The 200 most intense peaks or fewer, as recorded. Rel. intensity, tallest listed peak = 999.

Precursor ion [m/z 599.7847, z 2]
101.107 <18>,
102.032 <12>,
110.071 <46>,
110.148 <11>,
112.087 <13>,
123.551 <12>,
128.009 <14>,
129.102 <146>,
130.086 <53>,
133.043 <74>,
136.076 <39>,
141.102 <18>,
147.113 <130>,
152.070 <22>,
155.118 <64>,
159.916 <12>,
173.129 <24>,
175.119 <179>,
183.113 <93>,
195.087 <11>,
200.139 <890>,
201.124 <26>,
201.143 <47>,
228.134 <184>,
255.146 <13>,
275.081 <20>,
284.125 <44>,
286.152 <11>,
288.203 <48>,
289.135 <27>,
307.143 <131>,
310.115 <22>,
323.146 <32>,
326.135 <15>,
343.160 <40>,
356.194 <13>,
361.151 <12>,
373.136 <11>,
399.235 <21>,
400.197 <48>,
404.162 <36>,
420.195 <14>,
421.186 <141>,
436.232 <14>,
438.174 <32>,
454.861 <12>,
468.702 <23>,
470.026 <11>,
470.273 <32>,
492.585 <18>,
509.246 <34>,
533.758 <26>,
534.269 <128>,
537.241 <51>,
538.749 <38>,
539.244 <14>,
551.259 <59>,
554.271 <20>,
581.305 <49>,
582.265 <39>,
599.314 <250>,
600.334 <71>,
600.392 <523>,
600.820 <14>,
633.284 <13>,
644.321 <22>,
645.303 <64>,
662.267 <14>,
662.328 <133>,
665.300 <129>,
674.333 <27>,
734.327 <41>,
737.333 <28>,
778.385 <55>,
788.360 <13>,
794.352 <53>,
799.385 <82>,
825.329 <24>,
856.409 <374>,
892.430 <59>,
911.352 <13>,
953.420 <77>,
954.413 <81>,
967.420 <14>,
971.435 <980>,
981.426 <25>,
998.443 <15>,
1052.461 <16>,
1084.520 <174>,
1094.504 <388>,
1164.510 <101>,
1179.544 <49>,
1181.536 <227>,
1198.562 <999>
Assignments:
m/z 147.11: y1 +K
m/z 307.14: y2 +C[+57.0215]
m/z 421.19: y3 +N
m/z 534.27: y4 +L
m/z 662.33: y5 +Q
m/z 799.39: y6 +H
m/z 400.20: y6^2
m/z 856.41: y7 +G
m/z 971.44: y8 +D
m/z 1084.52: y9 +I
m/z 228.13: b2 +NI
m/z 343.16: b3 +D
m/z 537.24: b5 +GH
m/z 665.30: b6 +Q
m/z 778.39: b7 +L
m/z 892.43: b8 +N
m/z 1052.46: b9 +C[+57.0215]
m/z 129.10: y1-18
m/z 130.09: y1-17
m/z 289.14: y2-18
m/z 404.16: y3-17
m/z 645.30: y5-17
m/z 420.20: y7-17^2
m/z 953.42: y8-18
m/z 954.41: y8-17
m/z 533.76: y9-18^2
m/z 326.14: b3-17
m/z 200.14: a2
m/z 509.25: a5
m/z 1198.56: p
m/z 195.09: int(GH)
m/z 275.08: int(NC[+57.0215])
m/z 310.12: int(DGH)
m/z 323.15: int(GHQ)
m/z 356.19: int(QLN)
m/z 436.23: int(GHQL)
m/z 438.17: int(DGHQ)
m/z 101.11: immonium K
m/z 110.07: immonium H
m/z 133.04: immonium C(cam)
m/z 201.14: a2 M+1
Putative IDs:
* NIDGHQLNC[+57.0215]K - very strong, 99%
Modified residues: carbamidomethylation on C9 | Elemental formula: C48H79N17O17S | Monoisotopic mass: 1197.5561 Da | Precursor error: -1.0 ppm | Share of listed intensity explained: 66% | Cleavages seen: 9 of 9 | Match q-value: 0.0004 | Precursor neutral mass: 1197.555 Da

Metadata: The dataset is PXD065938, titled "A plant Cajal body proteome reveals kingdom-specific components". This sample is of Nicotiana benthamiana origin. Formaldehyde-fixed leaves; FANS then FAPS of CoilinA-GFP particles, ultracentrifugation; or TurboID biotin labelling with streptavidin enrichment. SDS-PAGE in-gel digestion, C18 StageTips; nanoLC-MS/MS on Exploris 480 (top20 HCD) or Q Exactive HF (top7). Experimental condition: material: leaf nuclear fractions and isolated Cajal bodies; extract: fluorescence-activated sorted nuclei and particles, crosslink reversed; method: label-free, Orbitrap Exploris 480, top20 HCD; pooled peak list. Proteins were proteolysed with trypsin. The peak lists were processed by MaxQuant, which moves fragments of known charge to their 1+ m/z.